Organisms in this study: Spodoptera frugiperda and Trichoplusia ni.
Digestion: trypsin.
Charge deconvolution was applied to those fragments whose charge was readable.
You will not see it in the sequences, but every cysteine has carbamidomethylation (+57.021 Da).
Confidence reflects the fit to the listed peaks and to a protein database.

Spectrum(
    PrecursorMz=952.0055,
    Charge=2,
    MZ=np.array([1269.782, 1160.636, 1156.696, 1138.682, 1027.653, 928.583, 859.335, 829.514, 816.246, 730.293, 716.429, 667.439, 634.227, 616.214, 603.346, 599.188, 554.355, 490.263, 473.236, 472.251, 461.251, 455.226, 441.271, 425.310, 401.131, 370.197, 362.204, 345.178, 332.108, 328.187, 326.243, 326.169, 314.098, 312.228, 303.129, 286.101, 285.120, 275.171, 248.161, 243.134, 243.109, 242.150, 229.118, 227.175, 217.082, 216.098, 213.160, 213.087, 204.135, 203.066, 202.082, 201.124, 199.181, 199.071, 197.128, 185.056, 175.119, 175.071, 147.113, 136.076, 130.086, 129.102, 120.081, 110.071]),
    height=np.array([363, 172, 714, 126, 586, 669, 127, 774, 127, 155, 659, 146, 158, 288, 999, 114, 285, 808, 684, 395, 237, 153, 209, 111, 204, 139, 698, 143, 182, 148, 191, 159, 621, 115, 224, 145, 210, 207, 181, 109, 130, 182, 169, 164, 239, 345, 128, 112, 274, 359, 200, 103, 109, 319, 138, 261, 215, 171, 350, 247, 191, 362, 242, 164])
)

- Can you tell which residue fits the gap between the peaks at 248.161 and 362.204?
  Subtraction gives 114.043, which matches the residue mass of asparagine (N) (114.043).

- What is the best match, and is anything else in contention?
  DSESNTLEVVLLIQNTK
How sure: 99%

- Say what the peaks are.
  - 129.102: y1-H2O
- 130.086: y1-NH3
- 147.113: y1
- 175.071: a2
- 185.056: b2-H2O
- 199.071: internal SE-H2O
- 199.181: internal LL-CO
- 201.124: internal EV-CO
- 202.082: internal SN
- 203.066: b2
- 213.160: internal VL
- 216.098: internal NT
- 217.082: internal SE
- 227.175: internal LL
- 229.118: internal EV
- 242.150: internal IQ
- 243.109: internal QN
- 243.134: internal LE
- 248.161: y2
- 285.120: internal SNT-H2O
- 303.129: internal SNT
- 312.228: internal VVL
- 314.098: b3-H2O
- 326.243: internal VLL
- 328.187: internal EVV
- 332.108: b3
- 345.178: y3-NH3
- 362.204: y3
- 401.131: b4-H2O
- 425.310: internal VVLL
- 441.271: internal LEVV
- 472.251: y4-H2O
- 473.236: y4-NH3
- 490.263: y4
- 603.346: y5
- 634.227: b6
- 716.429: y6
- 730.293: b7-NH3
- 829.514: y7
- 859.335: b8-NH3
- 928.583: y8
- 1027.653: y9
- 1138.682: y10-H2O
- 1156.696: y10
- 1269.782: y11

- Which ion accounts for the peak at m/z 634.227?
  m/z 634.227 is assigned as b6, that is, the first 6 residues (DSESNT), charge 1+.